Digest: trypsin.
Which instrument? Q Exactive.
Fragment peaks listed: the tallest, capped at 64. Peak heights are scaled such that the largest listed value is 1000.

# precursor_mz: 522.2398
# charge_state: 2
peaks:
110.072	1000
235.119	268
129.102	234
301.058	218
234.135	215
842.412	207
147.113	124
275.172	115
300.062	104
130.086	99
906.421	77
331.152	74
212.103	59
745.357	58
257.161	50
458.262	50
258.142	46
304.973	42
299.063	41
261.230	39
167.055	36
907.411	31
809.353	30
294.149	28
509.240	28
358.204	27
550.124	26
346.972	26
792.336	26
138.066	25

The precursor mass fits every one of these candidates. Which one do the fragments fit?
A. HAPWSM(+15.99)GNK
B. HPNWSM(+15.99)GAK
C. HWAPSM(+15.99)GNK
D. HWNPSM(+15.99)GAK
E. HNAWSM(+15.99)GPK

Answer: B

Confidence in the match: almost certain
Labelled peaks:
  147.113 y1
  275.172 y3
  509.240 y5
  809.353 y7
  906.421 y8
  235.119 b2
  129.102 y1-H2O
  130.086 y1-NH3
  257.161 y3-H2O
  258.142 y3-NH3
  792.336 y7-NH3
  842.412 y8-CH4SO
  331.152 b3-H2O
  212.103 PN internal
  110.072 imm. H